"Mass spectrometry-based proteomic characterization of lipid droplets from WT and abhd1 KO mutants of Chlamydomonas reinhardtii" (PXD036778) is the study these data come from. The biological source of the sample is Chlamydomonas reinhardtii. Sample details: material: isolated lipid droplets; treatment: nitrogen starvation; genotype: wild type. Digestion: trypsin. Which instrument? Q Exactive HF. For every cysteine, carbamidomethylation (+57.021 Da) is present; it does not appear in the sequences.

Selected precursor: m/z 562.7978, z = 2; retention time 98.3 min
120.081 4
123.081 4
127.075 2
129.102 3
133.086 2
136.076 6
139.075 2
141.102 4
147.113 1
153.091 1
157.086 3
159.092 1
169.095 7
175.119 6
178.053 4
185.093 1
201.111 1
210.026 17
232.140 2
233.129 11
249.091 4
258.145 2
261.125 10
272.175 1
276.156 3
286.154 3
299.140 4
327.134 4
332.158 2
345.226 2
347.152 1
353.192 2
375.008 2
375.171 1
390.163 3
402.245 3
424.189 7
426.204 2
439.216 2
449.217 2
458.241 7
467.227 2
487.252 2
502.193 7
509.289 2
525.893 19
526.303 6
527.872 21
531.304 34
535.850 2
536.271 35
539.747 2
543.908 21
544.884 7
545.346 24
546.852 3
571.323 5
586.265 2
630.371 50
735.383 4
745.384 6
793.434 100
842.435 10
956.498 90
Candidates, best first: {"APYYVWIGR": 0.99}
Monoisotopic mass: 1123.5815 Da | Error: -0.4 ppm | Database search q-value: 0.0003 | Protein match: Betaine lipid synthase (BTA1, Q6DN05) | Location: 261-269 | Taxon: Chlamydomonas reinhardtii
Peak labels:
175.119,y1
232.140,y2
345.226,y3
531.304,y4
630.371,y5
793.434,y6
956.498,y7
169.095,b2
332.158,b3
141.102,a2
233.129,int PY-28
261.125,int PY
286.154,int VW
299.140,int YY-28
327.134,int YY
424.189,int PYY
426.204,int YYV
449.217,int YVW
136.076,imm Y
159.092,imm W